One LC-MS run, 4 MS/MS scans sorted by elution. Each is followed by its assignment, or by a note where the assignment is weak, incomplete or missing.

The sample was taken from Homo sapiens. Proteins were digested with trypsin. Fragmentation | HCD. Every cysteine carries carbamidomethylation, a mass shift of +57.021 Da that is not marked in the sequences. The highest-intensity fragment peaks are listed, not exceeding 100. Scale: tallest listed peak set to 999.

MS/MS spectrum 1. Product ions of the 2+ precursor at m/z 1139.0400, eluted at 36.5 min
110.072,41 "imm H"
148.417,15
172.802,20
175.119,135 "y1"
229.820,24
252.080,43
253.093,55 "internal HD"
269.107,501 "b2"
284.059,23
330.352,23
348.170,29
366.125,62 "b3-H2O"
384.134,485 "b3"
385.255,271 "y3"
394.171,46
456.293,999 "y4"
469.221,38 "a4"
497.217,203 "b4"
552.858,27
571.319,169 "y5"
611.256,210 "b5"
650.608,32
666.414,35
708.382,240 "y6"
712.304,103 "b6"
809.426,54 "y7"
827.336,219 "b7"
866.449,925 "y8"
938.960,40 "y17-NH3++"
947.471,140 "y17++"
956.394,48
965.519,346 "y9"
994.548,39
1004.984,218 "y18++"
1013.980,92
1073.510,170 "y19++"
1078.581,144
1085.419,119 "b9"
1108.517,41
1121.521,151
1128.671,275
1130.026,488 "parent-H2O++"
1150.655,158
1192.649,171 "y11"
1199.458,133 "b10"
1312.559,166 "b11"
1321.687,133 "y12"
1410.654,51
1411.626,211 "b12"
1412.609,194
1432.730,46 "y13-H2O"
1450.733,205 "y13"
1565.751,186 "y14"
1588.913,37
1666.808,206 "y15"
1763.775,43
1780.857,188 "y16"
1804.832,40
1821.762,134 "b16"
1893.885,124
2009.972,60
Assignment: MHDLNTDQ[Deamidated]ENLVGTHDAPIR (99%)

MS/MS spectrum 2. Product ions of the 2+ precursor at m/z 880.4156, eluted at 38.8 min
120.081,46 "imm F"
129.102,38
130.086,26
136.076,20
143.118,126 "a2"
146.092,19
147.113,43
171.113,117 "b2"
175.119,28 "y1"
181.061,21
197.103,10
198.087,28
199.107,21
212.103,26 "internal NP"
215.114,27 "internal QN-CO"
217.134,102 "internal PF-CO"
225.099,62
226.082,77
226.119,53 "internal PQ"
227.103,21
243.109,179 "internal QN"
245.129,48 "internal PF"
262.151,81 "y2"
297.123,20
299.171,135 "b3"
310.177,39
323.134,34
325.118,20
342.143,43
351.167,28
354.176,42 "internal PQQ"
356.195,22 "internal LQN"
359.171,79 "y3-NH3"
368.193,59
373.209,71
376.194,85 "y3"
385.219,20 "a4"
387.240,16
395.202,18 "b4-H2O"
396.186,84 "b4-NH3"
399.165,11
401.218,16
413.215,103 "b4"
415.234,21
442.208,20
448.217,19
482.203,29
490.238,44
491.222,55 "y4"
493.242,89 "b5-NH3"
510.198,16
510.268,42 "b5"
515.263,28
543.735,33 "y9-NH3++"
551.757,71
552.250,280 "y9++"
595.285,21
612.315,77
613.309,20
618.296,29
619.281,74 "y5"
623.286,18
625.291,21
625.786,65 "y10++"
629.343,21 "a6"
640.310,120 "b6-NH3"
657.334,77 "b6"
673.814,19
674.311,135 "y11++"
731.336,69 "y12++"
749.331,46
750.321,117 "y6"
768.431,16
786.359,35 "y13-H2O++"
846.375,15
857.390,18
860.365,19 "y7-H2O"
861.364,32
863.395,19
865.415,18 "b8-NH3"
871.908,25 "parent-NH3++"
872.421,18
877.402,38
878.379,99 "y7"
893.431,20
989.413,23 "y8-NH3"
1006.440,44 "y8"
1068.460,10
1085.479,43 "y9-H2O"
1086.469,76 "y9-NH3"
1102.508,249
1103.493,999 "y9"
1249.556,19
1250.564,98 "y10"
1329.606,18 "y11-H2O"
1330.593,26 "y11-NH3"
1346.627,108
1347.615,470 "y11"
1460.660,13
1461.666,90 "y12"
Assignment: GLQNPFPQQMQN[Deamidated]NSR (65%); or GLQNPFPQQMQ[Deamidated]NNSR (30%)
Same sequence; the site is what is uncertain.

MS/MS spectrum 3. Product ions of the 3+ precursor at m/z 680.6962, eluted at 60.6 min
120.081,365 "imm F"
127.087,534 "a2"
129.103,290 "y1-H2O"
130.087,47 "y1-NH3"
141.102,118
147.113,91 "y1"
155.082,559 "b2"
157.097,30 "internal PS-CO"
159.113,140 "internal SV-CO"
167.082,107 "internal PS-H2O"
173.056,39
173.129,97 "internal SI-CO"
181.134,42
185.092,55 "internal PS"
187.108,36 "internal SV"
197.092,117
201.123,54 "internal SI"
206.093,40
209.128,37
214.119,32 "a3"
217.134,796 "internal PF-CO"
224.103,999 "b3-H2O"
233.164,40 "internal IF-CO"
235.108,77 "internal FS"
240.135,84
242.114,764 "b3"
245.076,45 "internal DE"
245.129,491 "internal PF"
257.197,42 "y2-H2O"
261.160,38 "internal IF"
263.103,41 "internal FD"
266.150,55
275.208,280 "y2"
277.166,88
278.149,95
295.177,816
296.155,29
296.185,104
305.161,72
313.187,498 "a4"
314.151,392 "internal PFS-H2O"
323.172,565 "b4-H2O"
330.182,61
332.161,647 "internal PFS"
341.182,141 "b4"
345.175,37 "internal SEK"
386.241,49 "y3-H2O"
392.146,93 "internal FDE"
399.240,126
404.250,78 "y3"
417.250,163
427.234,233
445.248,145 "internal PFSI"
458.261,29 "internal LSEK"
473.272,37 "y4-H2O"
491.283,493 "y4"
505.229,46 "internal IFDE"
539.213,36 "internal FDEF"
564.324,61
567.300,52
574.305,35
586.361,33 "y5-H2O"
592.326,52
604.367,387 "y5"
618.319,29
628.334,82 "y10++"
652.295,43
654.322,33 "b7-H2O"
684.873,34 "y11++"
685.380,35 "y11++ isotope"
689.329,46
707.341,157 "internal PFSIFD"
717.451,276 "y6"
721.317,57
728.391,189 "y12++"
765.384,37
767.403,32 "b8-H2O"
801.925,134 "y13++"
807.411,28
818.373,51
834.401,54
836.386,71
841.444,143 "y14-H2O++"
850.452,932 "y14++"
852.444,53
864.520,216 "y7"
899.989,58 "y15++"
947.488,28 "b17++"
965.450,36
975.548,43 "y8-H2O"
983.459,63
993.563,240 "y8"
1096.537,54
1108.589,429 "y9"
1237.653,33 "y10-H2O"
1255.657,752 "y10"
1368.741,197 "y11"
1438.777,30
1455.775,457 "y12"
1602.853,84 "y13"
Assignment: GPSVPFSIFDEFLLSEKK (99%)

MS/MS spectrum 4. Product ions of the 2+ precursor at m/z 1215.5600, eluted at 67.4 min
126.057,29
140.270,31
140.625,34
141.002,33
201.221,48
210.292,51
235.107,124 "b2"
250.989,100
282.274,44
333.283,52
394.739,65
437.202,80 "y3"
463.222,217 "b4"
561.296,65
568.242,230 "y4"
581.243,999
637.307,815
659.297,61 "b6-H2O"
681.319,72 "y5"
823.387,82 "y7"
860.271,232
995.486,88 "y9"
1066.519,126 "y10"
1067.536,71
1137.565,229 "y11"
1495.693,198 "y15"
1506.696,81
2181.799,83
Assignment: SFVEVN[Deamidated]EEGTEAAAATAAIMMMR (50%); or SFVEVNEEGTEAAAATAAIMMMR as its M+1 isotope (40%)
A deamidated peptide is hard to tell from a heavier isotope of the unmodified one.